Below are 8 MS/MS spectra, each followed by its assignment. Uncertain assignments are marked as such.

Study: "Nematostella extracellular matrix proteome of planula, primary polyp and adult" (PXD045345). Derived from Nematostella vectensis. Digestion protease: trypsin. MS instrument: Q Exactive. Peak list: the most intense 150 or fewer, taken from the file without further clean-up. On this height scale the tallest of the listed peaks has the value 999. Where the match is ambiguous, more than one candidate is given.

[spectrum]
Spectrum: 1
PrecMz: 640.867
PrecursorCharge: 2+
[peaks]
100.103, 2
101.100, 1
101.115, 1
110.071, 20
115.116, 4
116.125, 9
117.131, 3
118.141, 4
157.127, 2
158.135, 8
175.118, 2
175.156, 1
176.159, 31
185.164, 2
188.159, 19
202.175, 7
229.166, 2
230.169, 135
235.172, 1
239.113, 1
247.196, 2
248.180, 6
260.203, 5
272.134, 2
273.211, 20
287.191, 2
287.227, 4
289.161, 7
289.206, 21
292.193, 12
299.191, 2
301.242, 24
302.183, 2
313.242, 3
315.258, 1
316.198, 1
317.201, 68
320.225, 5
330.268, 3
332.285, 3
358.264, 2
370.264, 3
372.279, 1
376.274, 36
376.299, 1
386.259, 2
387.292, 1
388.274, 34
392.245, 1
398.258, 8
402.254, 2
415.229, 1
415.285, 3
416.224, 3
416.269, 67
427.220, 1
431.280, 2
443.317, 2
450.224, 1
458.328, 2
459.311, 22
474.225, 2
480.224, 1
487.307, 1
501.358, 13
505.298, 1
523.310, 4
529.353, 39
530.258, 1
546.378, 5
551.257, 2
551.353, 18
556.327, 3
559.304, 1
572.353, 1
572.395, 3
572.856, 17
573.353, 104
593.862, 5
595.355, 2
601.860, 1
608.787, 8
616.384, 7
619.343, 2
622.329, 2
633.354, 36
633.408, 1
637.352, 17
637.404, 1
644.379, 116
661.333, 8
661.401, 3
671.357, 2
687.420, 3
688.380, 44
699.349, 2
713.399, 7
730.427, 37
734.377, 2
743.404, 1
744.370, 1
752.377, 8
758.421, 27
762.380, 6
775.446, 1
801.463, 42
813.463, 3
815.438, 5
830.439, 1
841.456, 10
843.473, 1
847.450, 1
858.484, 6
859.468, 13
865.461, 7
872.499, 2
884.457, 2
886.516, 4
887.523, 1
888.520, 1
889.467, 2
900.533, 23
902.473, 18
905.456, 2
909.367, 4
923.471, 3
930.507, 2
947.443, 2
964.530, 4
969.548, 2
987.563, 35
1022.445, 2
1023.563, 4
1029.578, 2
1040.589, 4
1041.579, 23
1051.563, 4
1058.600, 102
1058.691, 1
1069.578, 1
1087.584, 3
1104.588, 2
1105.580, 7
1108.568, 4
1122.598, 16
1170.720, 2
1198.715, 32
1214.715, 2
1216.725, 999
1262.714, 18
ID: unassigned
Observed mass: 1279.719 Da

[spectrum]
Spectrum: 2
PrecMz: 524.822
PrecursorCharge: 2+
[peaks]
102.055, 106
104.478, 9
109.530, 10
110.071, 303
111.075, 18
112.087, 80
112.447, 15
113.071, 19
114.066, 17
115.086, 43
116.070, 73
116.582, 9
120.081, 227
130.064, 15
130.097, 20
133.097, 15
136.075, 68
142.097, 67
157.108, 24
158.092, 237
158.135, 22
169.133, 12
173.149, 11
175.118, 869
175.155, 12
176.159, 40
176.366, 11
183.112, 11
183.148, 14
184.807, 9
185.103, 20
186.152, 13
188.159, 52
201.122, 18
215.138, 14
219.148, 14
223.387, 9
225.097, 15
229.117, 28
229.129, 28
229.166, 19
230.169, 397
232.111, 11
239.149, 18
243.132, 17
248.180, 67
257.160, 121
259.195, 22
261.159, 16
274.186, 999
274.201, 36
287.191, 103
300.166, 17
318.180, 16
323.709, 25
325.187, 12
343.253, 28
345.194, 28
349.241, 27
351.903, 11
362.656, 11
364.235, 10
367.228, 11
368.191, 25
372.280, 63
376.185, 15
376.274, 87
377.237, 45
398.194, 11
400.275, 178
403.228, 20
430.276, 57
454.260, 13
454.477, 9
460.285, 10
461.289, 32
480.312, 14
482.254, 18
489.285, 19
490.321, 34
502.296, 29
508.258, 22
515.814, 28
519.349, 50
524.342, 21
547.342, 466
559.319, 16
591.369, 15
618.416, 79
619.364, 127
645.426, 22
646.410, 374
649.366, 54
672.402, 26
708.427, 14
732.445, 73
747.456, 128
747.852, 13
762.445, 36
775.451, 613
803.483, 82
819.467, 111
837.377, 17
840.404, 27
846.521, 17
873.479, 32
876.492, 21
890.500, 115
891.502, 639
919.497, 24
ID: (tmt)-GLFVEVR, 85%
Share of listed intensity explained: 63%; Observed mass: 1047.629 Da
Peak identities: immonium E at 102.06, immonium R-NH3 at 112.09, immonium F at 120.08, y1-H2O+ at 157.11, y1-NH3+ at 158.09, y1+ at 175.12, internal VE-CO at 201.12, internal VE at 229.12, whole tag at 230.17, y2-NH3+ at 257.16, a1+ at 259.20, internal LF at 261.16, y2+ at 274.19, b1+ at 287.19, y5++ at 325.19, a2+ at 372.28, internal FVE at 376.19, b2+ at 400.28, y3+ at 403.23, y4+ at 502.30, precursor-H2O++ at 515.81, a3+ at 519.35, b3+ at 547.34, a4+ at 618.42, b4+ at 646.41, y5+ at 649.37, a5+ at 747.46, y6+ at 762.45, b5+ at 775.45

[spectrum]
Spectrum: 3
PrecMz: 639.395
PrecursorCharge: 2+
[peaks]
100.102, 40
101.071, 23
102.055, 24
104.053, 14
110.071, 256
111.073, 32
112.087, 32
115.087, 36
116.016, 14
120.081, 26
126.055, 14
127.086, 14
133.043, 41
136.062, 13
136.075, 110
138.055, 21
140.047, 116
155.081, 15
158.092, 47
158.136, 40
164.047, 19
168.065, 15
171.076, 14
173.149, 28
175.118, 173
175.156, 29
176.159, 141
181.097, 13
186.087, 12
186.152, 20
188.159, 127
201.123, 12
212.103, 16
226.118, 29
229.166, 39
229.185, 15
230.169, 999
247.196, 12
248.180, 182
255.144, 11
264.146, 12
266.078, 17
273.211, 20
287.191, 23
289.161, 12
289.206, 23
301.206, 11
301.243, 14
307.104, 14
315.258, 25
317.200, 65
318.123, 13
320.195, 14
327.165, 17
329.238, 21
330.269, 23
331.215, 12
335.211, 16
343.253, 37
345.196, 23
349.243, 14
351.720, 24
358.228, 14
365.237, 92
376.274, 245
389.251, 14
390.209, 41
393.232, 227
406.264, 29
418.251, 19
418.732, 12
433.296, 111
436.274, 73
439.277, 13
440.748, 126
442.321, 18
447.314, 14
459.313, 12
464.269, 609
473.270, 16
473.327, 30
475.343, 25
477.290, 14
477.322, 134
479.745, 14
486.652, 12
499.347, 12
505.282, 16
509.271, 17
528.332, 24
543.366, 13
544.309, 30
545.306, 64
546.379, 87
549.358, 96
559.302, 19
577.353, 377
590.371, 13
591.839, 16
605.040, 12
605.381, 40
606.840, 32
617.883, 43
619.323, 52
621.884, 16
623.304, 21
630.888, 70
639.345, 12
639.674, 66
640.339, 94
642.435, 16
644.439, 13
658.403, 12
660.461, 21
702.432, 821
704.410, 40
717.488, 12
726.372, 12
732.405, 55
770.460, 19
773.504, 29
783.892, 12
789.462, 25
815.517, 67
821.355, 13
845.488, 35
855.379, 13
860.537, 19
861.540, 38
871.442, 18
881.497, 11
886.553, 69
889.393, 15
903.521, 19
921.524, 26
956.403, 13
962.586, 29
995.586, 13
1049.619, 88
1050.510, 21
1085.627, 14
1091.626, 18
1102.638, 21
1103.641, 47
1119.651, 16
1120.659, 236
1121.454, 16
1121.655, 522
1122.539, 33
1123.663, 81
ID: (tmt)-STSGGILGK(tmt), 85%
Share of listed intensity explained: 20%; Observed mass: 1276.775 Da
Peak identities: whole tag at 230.17, a1+ at 289.21, b1+ at 317.20, y1+ at 376.27, b2+ at 418.25, y2+ at 433.30, a3+ at 477.29, b3+ at 505.28, y3+ at 546.38, b5+ at 619.32, y4-NH3+ at 642.44, a6+ at 704.41, b6+ at 732.41, y6+ at 773.50, b7+ at 845.49, y7+ at 860.54

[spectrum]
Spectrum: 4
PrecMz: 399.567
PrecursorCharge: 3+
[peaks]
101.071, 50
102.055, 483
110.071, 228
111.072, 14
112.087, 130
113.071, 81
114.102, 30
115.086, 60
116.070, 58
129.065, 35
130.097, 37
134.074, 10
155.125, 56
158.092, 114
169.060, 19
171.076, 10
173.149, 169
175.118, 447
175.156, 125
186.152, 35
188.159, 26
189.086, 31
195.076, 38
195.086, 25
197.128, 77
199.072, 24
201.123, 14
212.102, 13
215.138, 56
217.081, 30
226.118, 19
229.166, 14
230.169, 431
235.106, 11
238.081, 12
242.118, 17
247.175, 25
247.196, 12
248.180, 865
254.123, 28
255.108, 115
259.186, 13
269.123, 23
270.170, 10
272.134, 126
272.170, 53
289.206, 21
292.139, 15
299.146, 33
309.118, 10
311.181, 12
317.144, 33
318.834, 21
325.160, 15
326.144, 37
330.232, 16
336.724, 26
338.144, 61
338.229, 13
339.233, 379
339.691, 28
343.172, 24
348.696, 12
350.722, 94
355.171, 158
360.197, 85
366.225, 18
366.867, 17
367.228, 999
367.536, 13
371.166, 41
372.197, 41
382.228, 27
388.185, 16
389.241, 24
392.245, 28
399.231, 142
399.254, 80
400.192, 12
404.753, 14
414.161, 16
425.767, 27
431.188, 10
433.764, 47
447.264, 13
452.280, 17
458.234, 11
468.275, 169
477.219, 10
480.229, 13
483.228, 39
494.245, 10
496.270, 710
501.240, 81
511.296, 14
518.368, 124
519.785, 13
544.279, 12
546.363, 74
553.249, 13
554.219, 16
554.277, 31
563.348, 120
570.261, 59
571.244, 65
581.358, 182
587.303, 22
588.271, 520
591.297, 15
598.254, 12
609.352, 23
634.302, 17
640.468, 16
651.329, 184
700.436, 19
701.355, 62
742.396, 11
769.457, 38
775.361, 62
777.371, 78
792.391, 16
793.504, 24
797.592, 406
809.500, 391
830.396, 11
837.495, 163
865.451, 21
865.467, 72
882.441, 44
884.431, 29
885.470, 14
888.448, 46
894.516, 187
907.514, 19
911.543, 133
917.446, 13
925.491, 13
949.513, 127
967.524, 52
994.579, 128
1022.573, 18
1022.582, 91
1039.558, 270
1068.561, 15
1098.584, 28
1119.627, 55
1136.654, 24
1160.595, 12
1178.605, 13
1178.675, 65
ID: no confident match
Observed mass: 1195.679 Da

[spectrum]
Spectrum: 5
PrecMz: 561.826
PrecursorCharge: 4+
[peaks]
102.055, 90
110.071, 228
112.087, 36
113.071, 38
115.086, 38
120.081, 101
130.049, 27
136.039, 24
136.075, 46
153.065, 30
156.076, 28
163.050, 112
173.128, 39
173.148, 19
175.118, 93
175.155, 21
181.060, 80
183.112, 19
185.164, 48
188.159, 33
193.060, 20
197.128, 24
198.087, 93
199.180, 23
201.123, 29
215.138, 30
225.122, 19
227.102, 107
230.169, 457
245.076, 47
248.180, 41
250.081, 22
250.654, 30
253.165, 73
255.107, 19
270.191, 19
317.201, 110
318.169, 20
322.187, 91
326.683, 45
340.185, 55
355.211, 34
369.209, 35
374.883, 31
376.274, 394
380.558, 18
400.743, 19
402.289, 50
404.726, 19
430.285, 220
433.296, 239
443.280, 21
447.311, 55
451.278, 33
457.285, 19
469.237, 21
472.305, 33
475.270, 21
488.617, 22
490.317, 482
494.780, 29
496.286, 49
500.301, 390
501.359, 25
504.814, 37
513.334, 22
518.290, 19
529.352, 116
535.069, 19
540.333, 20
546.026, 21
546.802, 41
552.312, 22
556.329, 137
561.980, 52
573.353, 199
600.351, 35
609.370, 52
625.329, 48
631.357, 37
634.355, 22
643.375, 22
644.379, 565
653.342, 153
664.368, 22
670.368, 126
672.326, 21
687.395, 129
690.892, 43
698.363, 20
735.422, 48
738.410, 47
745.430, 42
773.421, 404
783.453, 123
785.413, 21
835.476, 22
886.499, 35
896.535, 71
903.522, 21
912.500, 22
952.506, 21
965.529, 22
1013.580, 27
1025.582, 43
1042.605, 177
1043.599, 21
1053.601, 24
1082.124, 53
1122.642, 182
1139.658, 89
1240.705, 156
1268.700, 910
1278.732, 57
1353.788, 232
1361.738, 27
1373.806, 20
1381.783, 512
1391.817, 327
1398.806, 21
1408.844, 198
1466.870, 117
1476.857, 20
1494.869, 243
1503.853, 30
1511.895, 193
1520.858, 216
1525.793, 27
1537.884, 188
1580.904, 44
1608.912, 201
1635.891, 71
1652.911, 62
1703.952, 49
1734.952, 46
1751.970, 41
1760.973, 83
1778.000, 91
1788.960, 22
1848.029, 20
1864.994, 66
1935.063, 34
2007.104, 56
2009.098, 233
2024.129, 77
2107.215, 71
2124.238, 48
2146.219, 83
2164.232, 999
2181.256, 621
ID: not identified
Observed mass: 2243.275 Da

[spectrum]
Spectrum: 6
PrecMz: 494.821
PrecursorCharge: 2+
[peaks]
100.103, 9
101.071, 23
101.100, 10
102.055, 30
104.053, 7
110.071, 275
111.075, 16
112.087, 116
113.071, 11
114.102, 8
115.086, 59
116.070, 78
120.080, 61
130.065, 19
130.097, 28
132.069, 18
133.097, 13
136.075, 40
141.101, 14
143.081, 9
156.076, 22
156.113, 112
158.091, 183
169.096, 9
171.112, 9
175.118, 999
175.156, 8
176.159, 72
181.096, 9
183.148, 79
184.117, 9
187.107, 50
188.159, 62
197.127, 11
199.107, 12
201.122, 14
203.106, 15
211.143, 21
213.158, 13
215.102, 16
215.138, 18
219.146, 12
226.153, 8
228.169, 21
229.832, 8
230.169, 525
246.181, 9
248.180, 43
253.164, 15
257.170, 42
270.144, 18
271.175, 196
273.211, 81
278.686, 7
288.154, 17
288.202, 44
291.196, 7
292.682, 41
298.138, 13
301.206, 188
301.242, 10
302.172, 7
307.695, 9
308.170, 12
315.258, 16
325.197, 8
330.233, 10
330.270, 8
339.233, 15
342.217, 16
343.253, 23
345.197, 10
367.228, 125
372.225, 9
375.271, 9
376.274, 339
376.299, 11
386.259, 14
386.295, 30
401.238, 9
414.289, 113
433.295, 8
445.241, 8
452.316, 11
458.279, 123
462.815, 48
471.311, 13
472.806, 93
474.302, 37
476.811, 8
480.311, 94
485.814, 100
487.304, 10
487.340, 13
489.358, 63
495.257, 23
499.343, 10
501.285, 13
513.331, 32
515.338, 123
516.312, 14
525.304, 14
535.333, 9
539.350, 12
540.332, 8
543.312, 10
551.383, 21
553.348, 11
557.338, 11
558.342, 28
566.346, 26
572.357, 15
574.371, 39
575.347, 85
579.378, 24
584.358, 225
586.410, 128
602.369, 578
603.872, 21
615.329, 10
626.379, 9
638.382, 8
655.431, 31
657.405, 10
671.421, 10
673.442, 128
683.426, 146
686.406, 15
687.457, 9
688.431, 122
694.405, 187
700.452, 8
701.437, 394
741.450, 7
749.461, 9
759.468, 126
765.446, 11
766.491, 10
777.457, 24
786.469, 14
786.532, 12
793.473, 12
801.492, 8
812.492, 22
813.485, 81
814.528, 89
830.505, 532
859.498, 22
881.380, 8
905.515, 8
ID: (tmt)-ALTSVLR, 80%
Observed mass: 987.627 Da
Peak identities: immonium R-NH3 at 112.09, y1-NH3+ at 158.09, internal SV-H2O at 169.10, y1+ at 175.12, internal SV at 187.11, internal LT-H2O at 197.13, internal VL at 213.16, internal LT at 215.14, whole tag at 230.17, internal TSV-H2O at 270.14, y2-NH3+ at 271.18, a1+ at 273.21, internal TSV at 288.15, y2+ at 288.20, b1+ at 301.21, internal LTS at 302.17, a2+ at 386.30, internal LTSV at 401.24, b2+ at 414.29, y4+ at 474.30, precursor-H2O++ at 485.81, a3+ at 487.34, b3+ at 515.34, y5-H2O+ at 557.34, a4+ at 574.37, y5+ at 575.35, b4-H2O+ at 584.36, b4+ at 602.37, a5+ at 673.44, b5-H2O+ at 683.43, y6+ at 688.43, b5+ at 701.44, b6+ at 814.53

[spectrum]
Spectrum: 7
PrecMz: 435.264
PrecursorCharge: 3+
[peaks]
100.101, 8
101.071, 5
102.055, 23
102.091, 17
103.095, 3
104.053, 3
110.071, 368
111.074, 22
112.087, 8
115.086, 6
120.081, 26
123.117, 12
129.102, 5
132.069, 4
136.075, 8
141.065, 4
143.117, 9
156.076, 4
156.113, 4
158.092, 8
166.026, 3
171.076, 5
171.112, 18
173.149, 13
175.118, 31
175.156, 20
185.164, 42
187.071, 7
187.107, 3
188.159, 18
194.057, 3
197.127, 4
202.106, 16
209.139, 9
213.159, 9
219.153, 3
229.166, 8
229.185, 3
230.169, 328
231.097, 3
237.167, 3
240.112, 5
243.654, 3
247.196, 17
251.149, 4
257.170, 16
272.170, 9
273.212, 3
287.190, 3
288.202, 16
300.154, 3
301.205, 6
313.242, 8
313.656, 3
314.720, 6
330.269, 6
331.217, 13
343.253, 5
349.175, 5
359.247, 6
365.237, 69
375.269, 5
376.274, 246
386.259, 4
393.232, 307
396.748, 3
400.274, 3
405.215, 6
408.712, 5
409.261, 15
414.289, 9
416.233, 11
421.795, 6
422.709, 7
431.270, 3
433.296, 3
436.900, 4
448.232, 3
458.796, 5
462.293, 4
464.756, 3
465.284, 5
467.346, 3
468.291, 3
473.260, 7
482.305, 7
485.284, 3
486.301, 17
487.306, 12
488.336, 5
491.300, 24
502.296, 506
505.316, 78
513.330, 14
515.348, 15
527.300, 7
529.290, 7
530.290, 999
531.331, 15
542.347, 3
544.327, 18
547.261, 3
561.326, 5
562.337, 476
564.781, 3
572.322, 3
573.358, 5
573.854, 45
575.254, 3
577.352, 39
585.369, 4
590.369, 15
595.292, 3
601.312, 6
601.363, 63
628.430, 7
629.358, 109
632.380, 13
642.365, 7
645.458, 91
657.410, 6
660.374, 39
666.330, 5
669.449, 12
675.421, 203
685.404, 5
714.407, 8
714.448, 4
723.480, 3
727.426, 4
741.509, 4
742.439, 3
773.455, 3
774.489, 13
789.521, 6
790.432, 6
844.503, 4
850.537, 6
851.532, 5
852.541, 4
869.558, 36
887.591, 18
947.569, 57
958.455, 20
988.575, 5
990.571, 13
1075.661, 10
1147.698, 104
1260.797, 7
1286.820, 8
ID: (tmt)-YHVLGEK(tmt), 95%
Share of listed intensity explained: 76%; Observed mass: 1302.770 Da
Peak identities: immonium E at 102.06, immonium H at 110.07, immonium H iso1 at 111.07, immonium Y at 136.08, internal LG-CO at 143.12, internal LG at 171.11, internal VL-CO at 185.16, internal GE at 187.07, internal VL at 213.16, whole tag at 230.17, internal LGE at 300.15, y1-NH3+ at 359.25, a1+ at 365.24, y1+ at 376.27, b1+ at 393.23, b6++ at 464.76, y2-H2O+ at 487.31, a2+ at 502.30, y2+ at 505.32, b2+ at 530.29, y3-H2O+ at 544.33, y3+ at 562.34, a3+ at 601.36, b3+ at 629.36, y4-H2O+ at 657.41, y4+ at 675.42, a4+ at 714.45, b4+ at 742.44, y5+ at 774.49

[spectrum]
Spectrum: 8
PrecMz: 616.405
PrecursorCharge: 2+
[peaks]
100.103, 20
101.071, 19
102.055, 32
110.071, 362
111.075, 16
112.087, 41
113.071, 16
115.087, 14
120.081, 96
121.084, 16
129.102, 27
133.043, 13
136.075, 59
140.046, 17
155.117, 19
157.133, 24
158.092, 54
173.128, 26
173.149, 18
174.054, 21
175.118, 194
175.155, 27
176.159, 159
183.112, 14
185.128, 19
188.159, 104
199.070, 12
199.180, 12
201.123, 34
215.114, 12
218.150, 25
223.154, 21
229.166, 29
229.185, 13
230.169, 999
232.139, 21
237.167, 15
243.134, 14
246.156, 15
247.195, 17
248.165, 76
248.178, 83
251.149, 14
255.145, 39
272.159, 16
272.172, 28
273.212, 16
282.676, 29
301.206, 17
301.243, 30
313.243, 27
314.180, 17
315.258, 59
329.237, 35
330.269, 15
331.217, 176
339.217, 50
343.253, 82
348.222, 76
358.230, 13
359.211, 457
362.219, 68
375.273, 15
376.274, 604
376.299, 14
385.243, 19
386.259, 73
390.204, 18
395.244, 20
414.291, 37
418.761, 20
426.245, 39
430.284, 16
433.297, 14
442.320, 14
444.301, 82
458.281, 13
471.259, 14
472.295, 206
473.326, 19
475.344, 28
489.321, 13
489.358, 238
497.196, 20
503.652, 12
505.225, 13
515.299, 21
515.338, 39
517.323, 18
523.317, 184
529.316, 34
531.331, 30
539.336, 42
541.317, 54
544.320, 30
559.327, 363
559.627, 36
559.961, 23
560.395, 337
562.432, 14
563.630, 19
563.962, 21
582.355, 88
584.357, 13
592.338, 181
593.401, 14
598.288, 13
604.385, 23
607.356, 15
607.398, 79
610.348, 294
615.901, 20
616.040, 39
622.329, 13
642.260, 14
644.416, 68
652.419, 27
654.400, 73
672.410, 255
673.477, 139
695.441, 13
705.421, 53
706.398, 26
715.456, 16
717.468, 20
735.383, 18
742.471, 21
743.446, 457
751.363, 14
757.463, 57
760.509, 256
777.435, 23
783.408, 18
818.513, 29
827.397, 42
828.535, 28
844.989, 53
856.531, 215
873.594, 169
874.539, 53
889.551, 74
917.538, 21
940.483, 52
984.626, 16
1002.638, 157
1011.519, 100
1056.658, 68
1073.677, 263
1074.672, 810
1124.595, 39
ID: (tmt)-ELSIAIK(tmt), 90%
Share of listed intensity explained: 47%; Observed mass: 1230.795 Da
Peak identities: immonium E at 102.06, whole tag at 230.17, internal SIA at 272.16, a1+ at 331.22, b1+ at 359.21, y1+ at 376.27, internal LSIA at 385.24, a2+ at 444.30, b2+ at 472.30, y2+ at 489.36, a3+ at 531.33, b3-H2O+ at 541.32, b3+ at 559.33, y3+ at 560.40, precursor-H2O++ at 607.40, a4+ at 644.42, b4-H2O+ at 654.40, b4+ at 672.41, y4+ at 673.48, a5+ at 715.46, b5+ at 743.45, y5+ at 760.51, a6+ at 828.54, b6+ at 856.53, y6+ at 873.59